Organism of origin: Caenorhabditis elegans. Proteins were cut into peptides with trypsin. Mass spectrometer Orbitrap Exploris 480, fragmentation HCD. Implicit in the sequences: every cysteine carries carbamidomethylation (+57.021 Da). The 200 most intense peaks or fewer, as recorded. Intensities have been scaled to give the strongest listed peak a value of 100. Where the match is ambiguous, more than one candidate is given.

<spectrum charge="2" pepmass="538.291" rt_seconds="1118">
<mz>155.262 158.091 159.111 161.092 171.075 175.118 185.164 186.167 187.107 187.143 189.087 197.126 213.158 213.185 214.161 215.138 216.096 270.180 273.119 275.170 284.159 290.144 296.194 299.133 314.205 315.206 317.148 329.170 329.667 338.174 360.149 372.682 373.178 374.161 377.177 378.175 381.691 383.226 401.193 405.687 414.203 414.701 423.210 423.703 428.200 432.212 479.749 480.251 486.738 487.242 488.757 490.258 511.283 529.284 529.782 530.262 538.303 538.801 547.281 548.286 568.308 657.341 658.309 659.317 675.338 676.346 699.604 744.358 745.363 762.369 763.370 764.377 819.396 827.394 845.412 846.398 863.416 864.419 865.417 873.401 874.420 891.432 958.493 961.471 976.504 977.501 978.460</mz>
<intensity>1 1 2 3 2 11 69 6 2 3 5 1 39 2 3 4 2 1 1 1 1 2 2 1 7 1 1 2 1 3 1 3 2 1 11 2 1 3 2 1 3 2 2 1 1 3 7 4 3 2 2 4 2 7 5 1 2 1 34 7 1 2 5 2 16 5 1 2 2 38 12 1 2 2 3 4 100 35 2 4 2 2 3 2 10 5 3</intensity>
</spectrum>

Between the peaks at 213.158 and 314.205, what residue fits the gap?
Peak-to-peak difference 101.047; matches threonine (T), residue mass 101.048.

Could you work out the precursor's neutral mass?
1074.567 Da, where the mass equals 2 times (m/z − 1.00728).

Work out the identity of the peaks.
{"863.42": "y8", "185.16": "a2", "213.16": "b2", "762.37": "y7", "864.42": "y8 M+1", "547.28": "y5", "675.34": "y6", "763.37": "y7 M+1", "377.18": "y3", "175.12": "y1", "976.50": "y9", "529.28": "parent-H2O^2+", "314.21": "b3", "479.75": "y9-H2O^2+", "548.29": "y5 M+1", "186.17": "a2 M+1", "658.31": "y6-NH3", "977.50": "y9 M+1", "529.78": "parent-H2O^2+ M+1", "676.35": "y6 M+1", "189.09": "int(TS)", "215.14": "int(LT)", "846.40": "y8-NH3", "490.26": "y4", "480.25": "y9-H2O^2+ M+1", "161.09": "int(TS-CO)", "845.41": "y8-H2O", "372.68": "y7-H2O^2+", "383.23": "b4-H2O", "187.14": "int(LT-CO)", "432.21": "y8^2+", "958.49": "y9-H2O", "214.16": "b2 M+1", "338.17": "y6^2+", "744.36": "y7-H2O", "865.42": "y8 M+2", "423.21": "y8-H2O^2+", "216.10": "int(SQ)", "171.08": "int(TS-H2O)", "373.18": "y7-NH3^2+", "329.17": "y6-H2O^2+", "511.28": "b5-H2O", "296.19": "b3-H2O", "659.32": "y6-NH3 M+1", "745.36": "y7-H2O M+1", "488.76": "y9^2+", "290.14": "y2", "381.69": "y7^2+", "315.21": "b3 M+1", "273.12": "y2-NH3", "158.09": "y1-NH3", "360.15": "y3-NH3", "423.70": "y8-NH3^2+", "197.13": "int(LT-H2O)", "568.31": "b6-H2O", "764.38": "y7 M+2"}

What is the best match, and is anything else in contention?
1) VLTSQGISDR: 99%

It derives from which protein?
Ectopic P granules protein 2 (epg-2, Q95XR4), residues 612 to 621.

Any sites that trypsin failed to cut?
Missed sites: 0.

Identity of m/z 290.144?
At m/z 290.144: y2, corresponding to the last 2 residues (DR), charge 1+.